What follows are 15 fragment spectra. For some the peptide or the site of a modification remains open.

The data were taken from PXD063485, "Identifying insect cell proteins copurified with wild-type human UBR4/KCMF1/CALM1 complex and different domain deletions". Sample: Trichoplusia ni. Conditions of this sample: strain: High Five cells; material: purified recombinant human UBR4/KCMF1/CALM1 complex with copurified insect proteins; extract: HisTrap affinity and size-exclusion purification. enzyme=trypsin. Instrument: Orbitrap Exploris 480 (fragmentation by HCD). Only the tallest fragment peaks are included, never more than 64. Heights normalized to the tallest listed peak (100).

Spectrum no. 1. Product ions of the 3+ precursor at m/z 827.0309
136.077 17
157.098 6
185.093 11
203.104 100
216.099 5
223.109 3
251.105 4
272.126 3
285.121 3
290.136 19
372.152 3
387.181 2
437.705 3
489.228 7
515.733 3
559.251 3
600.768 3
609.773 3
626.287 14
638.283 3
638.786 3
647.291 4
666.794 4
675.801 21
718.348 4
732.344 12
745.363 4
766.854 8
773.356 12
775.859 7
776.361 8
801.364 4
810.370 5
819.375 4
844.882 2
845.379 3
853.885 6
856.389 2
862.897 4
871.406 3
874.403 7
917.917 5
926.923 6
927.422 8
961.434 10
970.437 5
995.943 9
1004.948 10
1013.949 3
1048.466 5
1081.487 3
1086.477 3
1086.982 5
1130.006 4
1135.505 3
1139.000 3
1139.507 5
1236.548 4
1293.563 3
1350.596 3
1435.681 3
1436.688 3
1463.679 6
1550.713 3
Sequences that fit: unidentified

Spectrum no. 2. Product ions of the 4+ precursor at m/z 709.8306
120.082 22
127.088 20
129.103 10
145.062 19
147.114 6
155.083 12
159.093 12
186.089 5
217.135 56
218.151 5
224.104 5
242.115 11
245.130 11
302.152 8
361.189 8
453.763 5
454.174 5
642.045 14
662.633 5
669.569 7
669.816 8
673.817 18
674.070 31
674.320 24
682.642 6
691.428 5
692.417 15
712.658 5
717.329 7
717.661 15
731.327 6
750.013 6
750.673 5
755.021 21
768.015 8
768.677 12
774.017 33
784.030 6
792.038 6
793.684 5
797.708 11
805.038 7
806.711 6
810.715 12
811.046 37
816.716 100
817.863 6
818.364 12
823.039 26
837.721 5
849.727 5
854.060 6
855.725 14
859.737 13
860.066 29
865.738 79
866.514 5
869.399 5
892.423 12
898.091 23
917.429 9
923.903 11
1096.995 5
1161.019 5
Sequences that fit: no peptide assigned

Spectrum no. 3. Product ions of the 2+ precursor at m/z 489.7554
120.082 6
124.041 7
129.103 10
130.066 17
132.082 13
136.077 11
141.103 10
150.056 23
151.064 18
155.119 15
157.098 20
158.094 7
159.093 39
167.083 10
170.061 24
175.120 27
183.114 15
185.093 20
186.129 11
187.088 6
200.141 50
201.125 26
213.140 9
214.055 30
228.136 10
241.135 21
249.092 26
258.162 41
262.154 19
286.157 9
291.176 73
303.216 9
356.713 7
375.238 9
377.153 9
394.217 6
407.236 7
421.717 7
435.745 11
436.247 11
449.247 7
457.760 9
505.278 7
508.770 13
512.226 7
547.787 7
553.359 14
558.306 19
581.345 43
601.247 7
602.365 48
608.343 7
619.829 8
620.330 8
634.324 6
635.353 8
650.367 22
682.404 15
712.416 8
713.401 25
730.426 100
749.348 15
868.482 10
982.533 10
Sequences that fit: no confident match

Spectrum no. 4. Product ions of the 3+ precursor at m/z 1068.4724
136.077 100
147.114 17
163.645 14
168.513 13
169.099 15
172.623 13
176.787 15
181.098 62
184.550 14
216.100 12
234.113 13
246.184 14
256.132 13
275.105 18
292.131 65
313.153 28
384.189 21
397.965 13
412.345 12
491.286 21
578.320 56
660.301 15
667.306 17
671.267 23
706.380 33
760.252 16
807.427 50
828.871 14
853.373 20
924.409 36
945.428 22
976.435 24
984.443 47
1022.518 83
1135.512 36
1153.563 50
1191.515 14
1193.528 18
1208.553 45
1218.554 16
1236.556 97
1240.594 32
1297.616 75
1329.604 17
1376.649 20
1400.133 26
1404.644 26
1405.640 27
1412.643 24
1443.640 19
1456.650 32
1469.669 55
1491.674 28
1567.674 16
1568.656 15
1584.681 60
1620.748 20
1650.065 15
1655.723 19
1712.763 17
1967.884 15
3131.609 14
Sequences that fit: unidentified

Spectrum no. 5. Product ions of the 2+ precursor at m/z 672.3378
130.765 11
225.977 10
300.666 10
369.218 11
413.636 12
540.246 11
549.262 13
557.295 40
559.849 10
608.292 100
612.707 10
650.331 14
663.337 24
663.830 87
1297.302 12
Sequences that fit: unknown

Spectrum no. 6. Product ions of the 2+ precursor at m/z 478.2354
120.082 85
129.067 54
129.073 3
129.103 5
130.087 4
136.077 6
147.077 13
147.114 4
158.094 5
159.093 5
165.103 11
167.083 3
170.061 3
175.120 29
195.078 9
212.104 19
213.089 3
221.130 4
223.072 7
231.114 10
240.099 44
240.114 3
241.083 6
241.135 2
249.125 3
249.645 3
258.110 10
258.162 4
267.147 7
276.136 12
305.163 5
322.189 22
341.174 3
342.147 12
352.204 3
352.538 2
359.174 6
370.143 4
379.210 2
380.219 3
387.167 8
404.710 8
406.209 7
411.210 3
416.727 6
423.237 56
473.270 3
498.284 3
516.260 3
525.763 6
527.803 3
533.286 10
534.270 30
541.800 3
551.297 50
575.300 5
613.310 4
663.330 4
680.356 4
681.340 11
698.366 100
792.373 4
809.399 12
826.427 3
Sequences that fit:
  EQFQTFR, probability 98%
Formula: C43H62N12O13
Cleavages seen: 6 of 6
Protein: Sin3 histone deacetylase corepressor complex component SDS3 isoform X1 (LOC113508796, A0A7E5X3A2)
Peaks accounted for:
120.082 85 immonium F
129.067 54 unknown
129.073 3 unknown
129.103 5 unknown
130.087 4 unknown
136.077 6 unknown
147.077 13 unknown
147.114 4 unknown
158.094 5 y1-NH3
159.093 5 unknown
165.103 11 unknown
167.083 3 unknown
170.061 3 unknown
175.120 29 y1
195.078 9 unknown
212.104 19 unknown
213.089 3 unknown
221.130 4 TF-CO internal
223.072 7 unknown
231.114 10 TF-H2O internal
240.099 44 b2-H2O
240.114 3 unknown
241.083 6 b2-NH3
241.135 2 unknown
249.125 3 TF internal
249.645 3 unknown
258.110 10 b2
258.162 4 unknown
267.147 7 y4-H2O²⁺
276.136 12 QF internal
305.163 5 y2-NH3
322.189 22 y2
341.174 3 y5-NH3²⁺
342.147 12 unknown
352.204 3 unknown
352.538 2 unknown
359.174 6 unknown
370.143 4 unknown
379.210 2 unknown
380.219 3 unknown
387.167 8 b3-H2O
404.710 8 y6-H2O²⁺
406.209 7 y3-NH3
411.210 3 unknown
416.727 6 unknown
423.237 56 y3
473.270 3 unknown
498.284 3 unknown
516.260 3 unknown
525.763 6 unknown
527.803 3 unknown
533.286 10 y4-H2O
534.270 30 y4-NH3
541.800 3 unknown
551.297 50 y4
575.300 5 unknown
613.310 4 unknown
663.330 4 unknown
680.356 4 y5-H2O
681.340 11 y5-NH3
698.366 100 y5
792.373 4 unknown
809.399 12 y6-NH3
826.427 3 y6

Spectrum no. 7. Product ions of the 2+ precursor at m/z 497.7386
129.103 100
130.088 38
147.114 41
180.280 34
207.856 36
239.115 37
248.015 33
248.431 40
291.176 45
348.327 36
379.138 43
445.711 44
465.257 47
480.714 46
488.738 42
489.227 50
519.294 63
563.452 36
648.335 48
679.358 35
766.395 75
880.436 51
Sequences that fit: not identified

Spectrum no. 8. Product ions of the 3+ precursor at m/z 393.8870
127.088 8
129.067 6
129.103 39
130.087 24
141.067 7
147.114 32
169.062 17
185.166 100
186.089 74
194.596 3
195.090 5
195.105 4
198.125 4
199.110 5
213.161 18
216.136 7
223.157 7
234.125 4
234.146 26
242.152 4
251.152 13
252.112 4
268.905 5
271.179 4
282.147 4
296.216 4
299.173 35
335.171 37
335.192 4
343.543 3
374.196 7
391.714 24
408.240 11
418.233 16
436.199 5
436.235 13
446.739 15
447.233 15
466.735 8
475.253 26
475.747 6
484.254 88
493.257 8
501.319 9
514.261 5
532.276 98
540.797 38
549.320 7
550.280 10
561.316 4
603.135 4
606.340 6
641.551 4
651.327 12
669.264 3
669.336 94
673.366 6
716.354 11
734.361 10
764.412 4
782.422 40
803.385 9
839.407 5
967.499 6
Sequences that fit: unknown

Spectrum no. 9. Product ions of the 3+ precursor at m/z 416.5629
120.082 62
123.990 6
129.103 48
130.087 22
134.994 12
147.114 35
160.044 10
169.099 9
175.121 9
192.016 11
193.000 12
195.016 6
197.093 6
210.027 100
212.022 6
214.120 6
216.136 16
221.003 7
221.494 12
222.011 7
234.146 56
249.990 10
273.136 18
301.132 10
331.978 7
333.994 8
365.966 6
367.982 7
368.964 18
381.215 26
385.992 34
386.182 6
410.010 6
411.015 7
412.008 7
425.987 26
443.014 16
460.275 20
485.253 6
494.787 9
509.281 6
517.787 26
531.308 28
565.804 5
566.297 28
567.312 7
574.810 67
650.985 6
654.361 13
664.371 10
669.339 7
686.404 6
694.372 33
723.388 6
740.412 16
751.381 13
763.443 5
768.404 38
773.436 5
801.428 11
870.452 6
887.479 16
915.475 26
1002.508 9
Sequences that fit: no confident match

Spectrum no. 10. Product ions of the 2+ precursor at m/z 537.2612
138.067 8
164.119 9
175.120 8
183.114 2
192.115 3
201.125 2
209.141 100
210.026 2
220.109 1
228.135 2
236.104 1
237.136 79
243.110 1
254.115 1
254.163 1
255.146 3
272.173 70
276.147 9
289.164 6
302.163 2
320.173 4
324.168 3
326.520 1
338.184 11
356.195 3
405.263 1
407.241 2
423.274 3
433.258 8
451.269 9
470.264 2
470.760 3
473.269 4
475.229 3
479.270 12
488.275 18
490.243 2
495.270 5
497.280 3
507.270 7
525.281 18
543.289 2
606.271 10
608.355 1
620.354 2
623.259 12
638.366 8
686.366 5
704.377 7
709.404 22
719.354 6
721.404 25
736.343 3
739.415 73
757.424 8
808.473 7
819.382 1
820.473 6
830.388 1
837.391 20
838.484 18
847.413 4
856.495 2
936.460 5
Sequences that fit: not identified

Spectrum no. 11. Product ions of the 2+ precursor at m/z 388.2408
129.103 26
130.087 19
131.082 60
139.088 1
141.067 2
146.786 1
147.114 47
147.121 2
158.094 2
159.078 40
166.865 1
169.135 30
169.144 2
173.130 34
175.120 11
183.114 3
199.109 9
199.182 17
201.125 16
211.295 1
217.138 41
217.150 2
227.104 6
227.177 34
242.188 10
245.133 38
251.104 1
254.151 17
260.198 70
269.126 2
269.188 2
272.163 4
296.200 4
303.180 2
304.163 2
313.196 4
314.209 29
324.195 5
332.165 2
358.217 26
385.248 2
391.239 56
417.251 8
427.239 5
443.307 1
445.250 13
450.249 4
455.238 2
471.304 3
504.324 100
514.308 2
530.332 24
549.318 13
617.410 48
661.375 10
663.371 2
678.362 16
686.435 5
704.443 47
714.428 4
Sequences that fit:
  ASILMLK, probability 95%
Formula: C35H66N8O9S
Cleavages seen: 6 of 6
Peaks accounted for:
129.103 26 y1-H2O
130.087 19 y1-NH3
131.082 60 a2
139.088 1 unknown
141.067 2 b2-H2O
146.786 1 unknown
147.114 47 y1
147.121 2 unknown
158.094 2 unknown
159.078 40 b2
166.865 1 unknown
169.135 30 unknown
169.144 2 unknown
173.130 34 SI-CO internal
175.120 11 unknown
183.114 3 SI-H2O internal
199.109 9 unknown
199.182 17 IL-CO internal
201.125 16 SI internal
211.295 1 unknown
217.138 41 LM-CO internal
217.150 2 unknown
227.104 6 unknown
227.177 34 IL internal
242.188 10 y2-H2O
245.133 38 LM internal
251.104 1 unknown
254.151 17 b3-H2O
260.198 70 y2
269.126 2 unknown
269.188 2 unknown
272.163 4 b3
296.200 4 SIL-H2O internal
303.180 2 unknown
304.163 2 unknown
313.196 4 unknown
314.209 29 SIL internal
324.195 5 unknown
332.165 2 unknown
358.217 26 ILM internal
385.248 2 b4
391.239 56 y3
417.251 8 unknown
427.239 5 unknown
443.307 1 unknown
445.250 13 SILM internal
450.249 4 unknown
455.238 2 unknown
471.304 3 ILML internal
504.324 100 y4
514.308 2 unknown
530.332 24 unknown
549.318 13 unknown
617.410 48 y5
661.375 10 unknown
663.371 2 unknown
678.362 16 unknown
686.435 5 y6-H2O
704.443 47 y6
714.428 4 unknown

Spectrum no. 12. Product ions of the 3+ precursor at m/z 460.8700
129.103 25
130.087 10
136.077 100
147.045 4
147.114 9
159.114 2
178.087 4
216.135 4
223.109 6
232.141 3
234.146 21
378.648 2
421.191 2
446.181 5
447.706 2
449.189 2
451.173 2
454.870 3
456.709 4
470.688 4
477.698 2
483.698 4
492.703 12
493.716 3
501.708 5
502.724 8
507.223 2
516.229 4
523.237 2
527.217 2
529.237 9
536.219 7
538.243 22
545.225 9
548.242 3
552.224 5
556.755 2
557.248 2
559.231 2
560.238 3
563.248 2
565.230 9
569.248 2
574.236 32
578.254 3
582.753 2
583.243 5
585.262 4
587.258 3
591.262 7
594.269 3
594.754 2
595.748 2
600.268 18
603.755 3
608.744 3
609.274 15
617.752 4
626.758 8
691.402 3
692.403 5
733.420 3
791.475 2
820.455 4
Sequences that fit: no reliable match

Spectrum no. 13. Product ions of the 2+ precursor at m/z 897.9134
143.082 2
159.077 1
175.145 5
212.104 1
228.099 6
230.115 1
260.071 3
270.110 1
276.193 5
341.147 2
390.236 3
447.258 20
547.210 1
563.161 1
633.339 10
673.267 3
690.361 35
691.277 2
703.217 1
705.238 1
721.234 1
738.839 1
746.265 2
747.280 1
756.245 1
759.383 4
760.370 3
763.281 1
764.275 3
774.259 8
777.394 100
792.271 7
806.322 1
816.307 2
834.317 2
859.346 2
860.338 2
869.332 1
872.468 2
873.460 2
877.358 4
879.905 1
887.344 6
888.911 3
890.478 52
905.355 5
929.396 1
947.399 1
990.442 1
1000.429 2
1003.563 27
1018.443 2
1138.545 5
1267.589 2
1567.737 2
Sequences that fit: unassigned

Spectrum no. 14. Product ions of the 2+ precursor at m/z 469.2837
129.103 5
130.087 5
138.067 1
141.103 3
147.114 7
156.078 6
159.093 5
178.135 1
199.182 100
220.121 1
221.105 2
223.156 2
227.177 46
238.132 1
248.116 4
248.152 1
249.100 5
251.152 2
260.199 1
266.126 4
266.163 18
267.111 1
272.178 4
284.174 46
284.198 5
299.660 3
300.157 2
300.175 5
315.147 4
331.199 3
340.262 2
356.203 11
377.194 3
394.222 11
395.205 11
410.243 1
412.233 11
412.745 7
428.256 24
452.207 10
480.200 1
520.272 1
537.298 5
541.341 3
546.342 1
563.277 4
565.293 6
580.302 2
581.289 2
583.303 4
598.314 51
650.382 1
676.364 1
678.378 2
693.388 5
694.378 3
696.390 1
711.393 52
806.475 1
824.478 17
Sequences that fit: no reliable match

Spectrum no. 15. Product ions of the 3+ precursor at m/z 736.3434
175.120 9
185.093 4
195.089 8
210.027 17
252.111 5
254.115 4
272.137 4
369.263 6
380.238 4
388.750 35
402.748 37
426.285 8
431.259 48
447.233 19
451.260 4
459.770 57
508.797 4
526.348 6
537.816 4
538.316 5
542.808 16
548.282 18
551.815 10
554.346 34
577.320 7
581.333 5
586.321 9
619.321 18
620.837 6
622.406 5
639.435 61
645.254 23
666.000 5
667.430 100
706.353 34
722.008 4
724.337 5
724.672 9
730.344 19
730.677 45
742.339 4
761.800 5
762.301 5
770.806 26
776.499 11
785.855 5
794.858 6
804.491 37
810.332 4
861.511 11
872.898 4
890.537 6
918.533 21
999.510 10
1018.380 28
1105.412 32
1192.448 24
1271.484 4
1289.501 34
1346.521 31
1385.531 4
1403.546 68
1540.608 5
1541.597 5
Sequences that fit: no confident match